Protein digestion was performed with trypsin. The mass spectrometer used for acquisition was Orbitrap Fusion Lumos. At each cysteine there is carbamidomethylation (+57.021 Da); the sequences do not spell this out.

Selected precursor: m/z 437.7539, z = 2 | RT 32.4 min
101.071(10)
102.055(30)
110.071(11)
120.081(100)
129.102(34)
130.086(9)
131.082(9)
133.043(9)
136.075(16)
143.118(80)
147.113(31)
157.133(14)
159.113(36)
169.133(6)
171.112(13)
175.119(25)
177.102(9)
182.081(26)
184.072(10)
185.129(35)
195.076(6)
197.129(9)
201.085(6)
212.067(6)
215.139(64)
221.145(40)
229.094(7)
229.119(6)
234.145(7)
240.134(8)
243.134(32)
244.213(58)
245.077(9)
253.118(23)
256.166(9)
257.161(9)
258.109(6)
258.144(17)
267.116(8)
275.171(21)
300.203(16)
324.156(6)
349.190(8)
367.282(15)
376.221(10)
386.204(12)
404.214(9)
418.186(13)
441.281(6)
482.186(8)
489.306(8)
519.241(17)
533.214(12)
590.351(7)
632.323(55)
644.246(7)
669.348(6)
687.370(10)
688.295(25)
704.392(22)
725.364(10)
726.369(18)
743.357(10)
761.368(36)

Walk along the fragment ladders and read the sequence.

The precursor sits at m/z 437.7539 with charge 2+, so the neutral mass is 873.493 Da.

The y ladder begins at 19.018 (water plus a proton) and is read from the C-terminus:
y1 147.113: +128.095 = K
y2 275.171: +128.058 = Q
y3 376.221: +101.050 = T
y4 489.306: +113.085 = L/I
y5 590.351: +101.045 = T
y6 704.392: +114.041 = N
Taking the last y ion from MH+ leaves 170.11 = a gap, perhaps A + V, or G + L/I

Series: b; read from: N-terminus; start: a proton (1.007):
b2 171.112: +170.105 = a gap, perhaps A + V, or G + L/I
b4 386.204: +215.092 = a gap, perhaps N + T, or Q + S

That gives [gap 170.105]NTLTQK; these steps do not settle the rest. L = Leu or Ile.

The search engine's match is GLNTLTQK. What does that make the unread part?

170.105 Da is GL, whose residues add up to 170.106.
Peptide mass: 873.492 Da (calculated).

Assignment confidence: 99%
Assigned peaks: immonium Q = 101.07; y1-H2O = 129.10; y1-NH3 = 130.09; a2 = 143.12; y1 = 147.11; b2 = 171.11; a3 = 257.16; y2-NH3 = 258.14; y2 = 275.17; y3 = 376.22; b4 = 386.20; y4 = 489.31; y5 = 590.35; y6-NH3 = 687.37; y6 = 704.39